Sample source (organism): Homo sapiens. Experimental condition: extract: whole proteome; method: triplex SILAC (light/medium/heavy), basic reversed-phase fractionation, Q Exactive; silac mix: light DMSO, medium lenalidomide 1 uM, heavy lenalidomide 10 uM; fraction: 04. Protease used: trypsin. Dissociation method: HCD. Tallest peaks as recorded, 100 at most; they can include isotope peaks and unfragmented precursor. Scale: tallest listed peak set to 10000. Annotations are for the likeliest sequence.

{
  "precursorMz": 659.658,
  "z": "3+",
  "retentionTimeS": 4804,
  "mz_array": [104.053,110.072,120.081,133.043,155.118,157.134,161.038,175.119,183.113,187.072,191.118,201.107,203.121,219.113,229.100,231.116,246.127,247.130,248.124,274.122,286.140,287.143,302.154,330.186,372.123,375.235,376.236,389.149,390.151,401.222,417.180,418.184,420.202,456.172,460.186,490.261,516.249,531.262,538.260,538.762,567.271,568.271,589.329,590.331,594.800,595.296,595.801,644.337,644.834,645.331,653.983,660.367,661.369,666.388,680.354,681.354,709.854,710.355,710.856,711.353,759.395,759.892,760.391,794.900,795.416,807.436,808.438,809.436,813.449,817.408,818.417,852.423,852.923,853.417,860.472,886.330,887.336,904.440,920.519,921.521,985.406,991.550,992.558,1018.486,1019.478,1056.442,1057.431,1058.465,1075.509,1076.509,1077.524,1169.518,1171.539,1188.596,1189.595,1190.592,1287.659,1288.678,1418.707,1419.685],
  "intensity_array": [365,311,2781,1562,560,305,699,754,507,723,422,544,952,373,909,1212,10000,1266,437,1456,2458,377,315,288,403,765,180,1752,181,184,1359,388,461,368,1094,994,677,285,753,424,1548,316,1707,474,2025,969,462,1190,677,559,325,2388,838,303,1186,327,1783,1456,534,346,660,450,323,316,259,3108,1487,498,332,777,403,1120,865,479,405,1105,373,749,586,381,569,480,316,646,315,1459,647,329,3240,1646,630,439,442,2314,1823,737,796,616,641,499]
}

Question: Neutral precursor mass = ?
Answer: Applying (m/z − 1.00728) × 3 yields 1975.952 Da.

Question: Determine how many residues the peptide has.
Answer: The peptide is 17 residues long.

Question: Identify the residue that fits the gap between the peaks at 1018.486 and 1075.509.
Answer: The difference is 57.023, which corresponds to glycine (G), residue mass 57.021.

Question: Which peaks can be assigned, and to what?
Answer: y1 = 175.12, y3 = 420.20, y4 = 567.27, y5 = 680.35, y6 = 817.41, y7 = 904.44, y8 = 1018.49, y9 = 1075.51, y9++ = 538.26, y10 = 1188.60, y10++ = 594.80, y11 = 1287.66, y11++ = 644.34, y12 = 1418.71, y12++ = 709.85, y13++ = 759.40, y14++ = 794.90, y15++ = 852.42, b2 = 274.12, b3 = 389.15, b4 = 460.19, a1 = 133.04, a2 = 246.13, precursor-NH3+++ = 653.98, int. DA = 187.07, int. VM-CO = 203.12, int. VM = 231.12, int. DAV = 286.14, int. AVM = 302.15, int. VMV = 330.19, int. AVMV = 401.22, int. DAVM = 417.18, imm. M = 104.05, imm. H = 110.07, imm. F = 120.08, a2 isotope = 247.13, int. DAV isotope = 287.14, b3 isotope = 390.15, int. DAVM isotope = 418.18, y9++ isotope = 538.76, y4 isotope = 568.27, y11++ isotope = 644.83, y11++ 2nd isotope = 645.33, y5 isotope = 681.35, y12++ isotope = 710.36, y12++ 2nd isotope = 710.86, y12++ 3rd isotope = 711.35, y13++ isotope = 759.89, y13++ 2nd isotope = 760.39, y6 isotope = 818.42, y15++ isotope = 852.92, y9 isotope = 1076.51, y10 isotope = 1189.60, y10 2nd isotope = 1190.59

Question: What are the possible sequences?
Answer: C(+57.02)IDAVMVLGNSHLFMNR - 99%